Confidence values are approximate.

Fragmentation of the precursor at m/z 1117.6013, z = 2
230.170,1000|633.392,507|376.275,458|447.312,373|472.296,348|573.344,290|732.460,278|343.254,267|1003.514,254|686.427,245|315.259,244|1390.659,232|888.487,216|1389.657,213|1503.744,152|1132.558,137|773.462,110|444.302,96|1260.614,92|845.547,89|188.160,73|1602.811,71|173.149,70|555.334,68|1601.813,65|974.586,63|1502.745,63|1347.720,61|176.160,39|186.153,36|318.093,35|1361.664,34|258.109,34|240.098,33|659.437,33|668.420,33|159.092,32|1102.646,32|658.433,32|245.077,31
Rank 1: (tmt)-IETLSDDEQEIVWAK(tmt)
Estimated confidence: confident, 99%
Modified residues: a TMT 6/10/11-plex tag on the N-terminus and a TMT 6/10/11-plex tag on K15
Chemical formula: C94[13C]8H162N20[15N]2O33
Explained intensity: 93%
Backbone bonds with an ion: 14 of 14
Protein: FI17814p1 (plx, E1JJ52)
Location: 649-663
Order not shown by the fragments: none
Annotated peaks:
- 230.170: intact tag
- 633.392: y3+
- 376.275: y1+
- 447.312: y2+
- 472.296: b2+
- 573.344: b3+
- 732.460: y4+
- 343.254: b1+
- 1003.514: b7+
- 686.427: b4+
- 315.259: a1+
- 1390.659: b10+ isotope
- 888.487: b6+
- 1389.657: b10+
- 1132.558: b8+
- 773.462: b5+
- 444.302: a2+
- 1260.614: b9+
- 845.547: y5+
- 1602.811: b12+ isotope
- 555.334: b3-H2O+
- 1601.813: b12+
- 974.586: y6+
- 1502.745: b11+
- 318.093: internal SDD
- 1361.664: a10+
- 258.109: internal EQ
- 240.098: internal EQ-H2O
- 668.420: b4-H2O+
- 159.092: Imm-W
- 1102.646: y7+
- 658.433: a4+
- 245.077: internal DE

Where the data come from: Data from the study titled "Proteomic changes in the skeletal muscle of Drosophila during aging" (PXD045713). Species: Drosophila melanogaster. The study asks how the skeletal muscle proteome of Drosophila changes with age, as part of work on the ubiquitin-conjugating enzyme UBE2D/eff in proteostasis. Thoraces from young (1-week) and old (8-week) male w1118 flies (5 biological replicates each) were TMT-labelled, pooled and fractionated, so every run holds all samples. Experimental condition: run type: fraction series; strain: w1118; material: thorax (skeletal muscle), male; mixed conditions: age 1 week and 8 weeks; fraction: 10. The digestion used trypsin. MS instrument: Orbitrap Fusion | fragmentation: HCD.